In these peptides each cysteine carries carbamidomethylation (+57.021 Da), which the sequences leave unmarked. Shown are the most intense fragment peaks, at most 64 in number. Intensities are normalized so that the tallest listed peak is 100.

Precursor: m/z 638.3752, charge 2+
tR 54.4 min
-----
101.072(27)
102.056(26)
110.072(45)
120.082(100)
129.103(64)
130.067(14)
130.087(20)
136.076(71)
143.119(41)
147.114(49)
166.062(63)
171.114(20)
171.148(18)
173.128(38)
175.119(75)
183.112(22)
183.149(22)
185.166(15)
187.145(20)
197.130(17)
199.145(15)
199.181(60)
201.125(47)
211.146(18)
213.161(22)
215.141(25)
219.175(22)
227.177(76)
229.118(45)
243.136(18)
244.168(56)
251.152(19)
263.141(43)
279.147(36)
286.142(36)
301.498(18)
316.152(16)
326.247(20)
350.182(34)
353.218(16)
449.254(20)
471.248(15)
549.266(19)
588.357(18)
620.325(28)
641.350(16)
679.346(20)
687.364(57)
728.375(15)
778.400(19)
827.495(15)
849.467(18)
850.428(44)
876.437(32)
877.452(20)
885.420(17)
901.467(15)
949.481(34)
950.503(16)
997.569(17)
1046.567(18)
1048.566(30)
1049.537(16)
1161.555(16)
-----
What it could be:
1. (fo)-HIAVVLEEIPK - 0.75
Measured neutral mass: 1274.736 Da
Peaks accounted for: 147.114 is y1 +K, 244.168 is y2 +P, 827.495 is y7, 166.062 is b1 +(fo)-H, 279.147 is b2 +I, 350.182 is b3 +A, 449.254 is b4 +V, 129.103 is y1-H2O, 130.087 is y1-NH3, 251.152 is a2, 102.056 is imm. E, 110.072 is imm. H
Another precursor seems to contribute: LLVVYPWTQR [z=2] - 175.119 is y1, 227.177 is b2, 326.247 is b3, 687.364 is y5, 850.428 is y6, 1048.566 is y8

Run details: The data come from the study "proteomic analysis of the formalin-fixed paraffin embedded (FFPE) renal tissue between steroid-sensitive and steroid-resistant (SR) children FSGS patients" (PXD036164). Taxon: Homo sapiens. Sample conditions: material: kidney biopsy, formalin-fixed paraffin-embedded; clinical group: focal segmental glomerulosclerosis (children). The enzyme used for digestion was trypsin. Fragmentation: HCD; instrument: Q Exactive HF.